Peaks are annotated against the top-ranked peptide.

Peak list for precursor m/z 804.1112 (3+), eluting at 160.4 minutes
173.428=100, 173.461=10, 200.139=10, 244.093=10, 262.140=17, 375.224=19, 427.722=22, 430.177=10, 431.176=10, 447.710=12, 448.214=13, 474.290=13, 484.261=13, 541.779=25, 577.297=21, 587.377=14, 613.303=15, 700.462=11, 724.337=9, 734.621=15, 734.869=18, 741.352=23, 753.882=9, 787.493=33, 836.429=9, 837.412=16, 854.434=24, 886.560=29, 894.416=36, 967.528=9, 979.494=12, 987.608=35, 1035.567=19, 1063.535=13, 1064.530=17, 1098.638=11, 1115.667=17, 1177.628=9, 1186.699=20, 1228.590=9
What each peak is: 200.14 (a2+), 262.14 (y2+), 375.22 (y3+), 474.29 (y4+), 587.38 (y5+), 700.46 (y6+), 741.35 (b6+), 787.49 (y7+), 836.43 (b7-H2O+), 837.41 (b7-NH3+), 854.43 (b7+), 886.56 (y8+), 967.53 (b8+), 987.61 (y9+), 1064.53 (b9-H2O+), 1098.64 (y10-NH3+), 1115.67 (y10+), 1186.70 (y11+)
Candidate peptides:
#1 QVEQQQLLDAAAQTVSILVIDK, almost certain
Elemental formula: C105H180N28O36
Calculated mass: 2409.3115 Da
Precursor mass error: +0.1 ppm
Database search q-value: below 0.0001

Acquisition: Sample conditions: material: cell lysate; treatment: vehicle (DMSO); time: 4 h. Proteins were proteolysed with trypsin. Acquisition was done on Orbitrap Fusion.